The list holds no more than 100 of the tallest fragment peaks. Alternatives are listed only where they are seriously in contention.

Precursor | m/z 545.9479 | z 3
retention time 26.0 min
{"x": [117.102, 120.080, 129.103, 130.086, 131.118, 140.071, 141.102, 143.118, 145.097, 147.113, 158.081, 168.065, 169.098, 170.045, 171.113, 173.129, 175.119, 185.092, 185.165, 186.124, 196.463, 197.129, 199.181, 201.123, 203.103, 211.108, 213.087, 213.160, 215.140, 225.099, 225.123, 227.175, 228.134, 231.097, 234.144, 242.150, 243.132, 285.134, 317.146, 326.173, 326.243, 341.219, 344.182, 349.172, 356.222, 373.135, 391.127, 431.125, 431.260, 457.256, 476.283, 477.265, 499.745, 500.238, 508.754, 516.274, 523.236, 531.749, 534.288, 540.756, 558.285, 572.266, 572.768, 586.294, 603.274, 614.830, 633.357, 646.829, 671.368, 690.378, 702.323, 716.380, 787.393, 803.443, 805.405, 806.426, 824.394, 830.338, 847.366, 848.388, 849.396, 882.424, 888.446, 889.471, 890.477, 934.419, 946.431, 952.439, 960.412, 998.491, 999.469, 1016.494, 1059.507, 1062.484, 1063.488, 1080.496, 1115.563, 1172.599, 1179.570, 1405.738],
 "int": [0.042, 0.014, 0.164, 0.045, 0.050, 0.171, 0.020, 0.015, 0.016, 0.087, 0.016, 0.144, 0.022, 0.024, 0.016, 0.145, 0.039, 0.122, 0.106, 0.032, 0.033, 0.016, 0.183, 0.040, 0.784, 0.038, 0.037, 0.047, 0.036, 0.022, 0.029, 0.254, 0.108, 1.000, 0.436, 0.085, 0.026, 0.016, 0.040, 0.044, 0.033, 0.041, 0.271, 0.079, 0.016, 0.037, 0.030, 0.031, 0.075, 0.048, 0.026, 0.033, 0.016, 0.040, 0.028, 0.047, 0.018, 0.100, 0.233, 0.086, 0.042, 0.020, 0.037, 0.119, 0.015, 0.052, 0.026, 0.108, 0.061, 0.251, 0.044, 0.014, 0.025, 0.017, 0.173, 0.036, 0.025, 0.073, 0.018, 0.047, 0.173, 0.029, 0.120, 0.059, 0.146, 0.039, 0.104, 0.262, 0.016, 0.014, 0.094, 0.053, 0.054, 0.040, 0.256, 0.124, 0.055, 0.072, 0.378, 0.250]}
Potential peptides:
* TELLVQM[Oxidation]DGVGKDSK (secure)
PTMs: oxidation on M7; Molecular formula: C68H118N18O26S; Calculated mass: 1634.8185 Da; Precursor error: +2.0 ppm; Explained intensity: 67%; Bonds covered: 13 of 14; Neutral mass: 1634.822 Da; Order not shown by the fragments: T1-E2
Labelled peaks:
- 231.10: b2
- 203.10: a2
- 234.14: y2
- 1179.57: y11
- 344.18: b3
- 952.44: y9
- 227.18: LL internal
- 690.38: y7
- 1405.74: y13
- 534.29: y5
- 199.18: LL-28 internal
- 805.41: y8
- 129.10: y1-18
- 1080.50: y10
- 888.45: y9-64
- 646.83: y12^2
- 228.13: VQ internal
- 185.17: LV-28 internal
- 531.75: y10-18^2
- 147.11: y1
- 540.76: y10^2
- 349.17: y3
- 1115.56: y11-64
- 1016.49: y10-64
- 614.83: y12-64^2
- 516.27: y5-18
- 213.16: LV internal
- 130.09: y1-17
- 326.17: b3-18
- 341.22: LVQ internal
- 1062.48: y10-18
- 213.09: b2-18
- 215.14: EL-28 internal
- 477.27: y4
- 326.24: LLV internal
- 186.12: GK internal
- 391.13: QM[Oxidation]D internal
- 225.12: EL-18 internal
- 508.75: y10-64^2
- 243.13: EL internal
- 633.36: y6
- 787.39: y8-18

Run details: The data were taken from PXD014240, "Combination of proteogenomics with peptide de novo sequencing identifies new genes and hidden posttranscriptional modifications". The analysed material came from Sordaria macrospora. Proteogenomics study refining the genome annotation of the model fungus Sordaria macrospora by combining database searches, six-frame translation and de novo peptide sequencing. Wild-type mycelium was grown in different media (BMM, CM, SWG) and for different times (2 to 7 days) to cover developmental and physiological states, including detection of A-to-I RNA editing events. The sample: strain: R19027 (wild type); genotype: wild type; genome: PRJNA391581; material: mycelium; time: 7 days; medium: BMM liquid medium; method: trypsin digestion, pH 8. The digest was prepared with trypsin.